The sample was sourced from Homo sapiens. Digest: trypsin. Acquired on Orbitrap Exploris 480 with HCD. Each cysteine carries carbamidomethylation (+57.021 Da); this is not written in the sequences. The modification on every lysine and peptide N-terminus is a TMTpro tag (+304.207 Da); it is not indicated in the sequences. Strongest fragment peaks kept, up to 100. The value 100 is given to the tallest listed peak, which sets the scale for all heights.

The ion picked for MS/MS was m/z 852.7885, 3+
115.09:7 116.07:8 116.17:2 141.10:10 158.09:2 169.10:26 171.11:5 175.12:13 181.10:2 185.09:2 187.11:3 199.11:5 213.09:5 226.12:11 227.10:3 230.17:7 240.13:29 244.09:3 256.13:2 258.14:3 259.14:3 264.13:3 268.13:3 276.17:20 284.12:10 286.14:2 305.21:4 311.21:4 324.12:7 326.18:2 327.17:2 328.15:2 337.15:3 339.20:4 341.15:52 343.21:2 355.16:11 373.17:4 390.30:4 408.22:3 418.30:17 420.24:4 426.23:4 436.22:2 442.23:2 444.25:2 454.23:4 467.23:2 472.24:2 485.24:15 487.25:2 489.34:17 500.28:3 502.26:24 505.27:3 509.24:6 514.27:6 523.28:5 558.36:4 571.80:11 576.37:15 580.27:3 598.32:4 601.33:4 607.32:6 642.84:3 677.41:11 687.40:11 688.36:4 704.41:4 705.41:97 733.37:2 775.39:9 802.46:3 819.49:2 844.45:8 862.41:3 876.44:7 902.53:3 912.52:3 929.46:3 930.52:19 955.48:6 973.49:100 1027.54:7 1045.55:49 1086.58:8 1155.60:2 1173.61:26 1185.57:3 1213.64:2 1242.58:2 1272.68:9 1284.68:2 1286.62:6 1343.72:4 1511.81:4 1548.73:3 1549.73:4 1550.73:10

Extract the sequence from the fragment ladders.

The 3+ precursor at m/z 852.7885 corresponds to a neutral mass of 2555.344 Da.

Reading the y ions from the C-terminus, with water plus a proton (19.018) as the start:
y1 175.12: +156.10 = R
y2 276.17: +101.05 = T
y4 502.26: +226.09 = perhaps E + P (order unknown)
y5 601.33: +99.07 = V
y6 688.36: +87.03 = S
y7 775.39: +87.03 = S
y8 876.44: +101.05 = T
y9 973.49: +97.05 = P
y10 1086.58: +113.09 = L/I
y11 1173.61: +87.03 = S
y12 1272.68: +99.07 = V
y13 1343.72: +71.04 = A
y15 1511.81: +168.09 = perhaps A + P (order unknown)
Mass difference, last y ion to MH+: 1044.54 = a gap, left open

b series from the N-terminal end, starting value H+ (1.007):
b1 418.30: +417.29 = L/I with the terminal +304.21
b2 489.34: +71.04 = A
b3 576.37: +87.03 = S
b4 705.41: +129.04 = E
b5 802.46: +97.05 = P
b6 930.52: +128.06 = Q
b7 1045.55: +115.03 = D
b9 1213.64: +168.09 = perhaps A + P (order unknown)
b10 1284.68: +71.04 = A

So far the sequence reads LASEPQD{168.09}AVSLPTSSV{226.09}TR, with masses in place of the unread parts. L stands for leucine or isoleucine, which have the same mass.

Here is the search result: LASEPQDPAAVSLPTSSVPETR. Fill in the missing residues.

Gap 168.09 -> PA (168.090)
Gap 226.09 -> PE (226.095)
Peptide mass: 2555.340 Da (calculated).

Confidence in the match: almost certain, 99%
Labelled peaks: y1 175.12; y2 276.17; y4 502.26; y5 601.33; y6 688.36; y7 775.39; y8 876.44; y9 973.49; y9++ 487.25; y10 1086.58; y11 1173.61; y12 1272.68; y13 1343.72; y15 1511.81; b1 418.30; b2 489.34; b3 576.37; b4 705.41; b5 802.46; b6 930.52; b7 1045.55; b9 1213.64; b10 1284.68; y1-NH3 158.09; y2-NH3 259.14; y4-NH3 485.24; y9-H2O 955.48; y11-H2O 1155.60; b3-H2O 558.36; b4-H2O 687.40; b6-H2O 912.52; b7-H2O 1027.54; a1 390.30; a4 677.41; a6 902.53; internal-PA-CO 141.10; internal-PA 169.10; internal-AV 171.11; internal-PT-H2O 181.10; internal-DP-CO 185.09; internal-VS 187.11; internal-PT 199.11; internal-DP 213.09; internal-PQ 226.12; internal-EP 227.10; internal-PAA 240.13; internal-QD 244.09; internal-AVS 258.14; internal-PTS-H2O 268.13; internal-DPA 284.12; internal-PTS 286.14; internal-PET 328.15; internal-EPQ-H2O 337.15; internal-PAAV 339.20; internal-PQD 341.15; internal-EPQ 355.16; internal-PTSS 373.17; internal-PAAVS 426.23; internal-PTSSV 472.24; internal-PQDPA 509.24; internal-PQDPAA 580.27; tag ion 305.21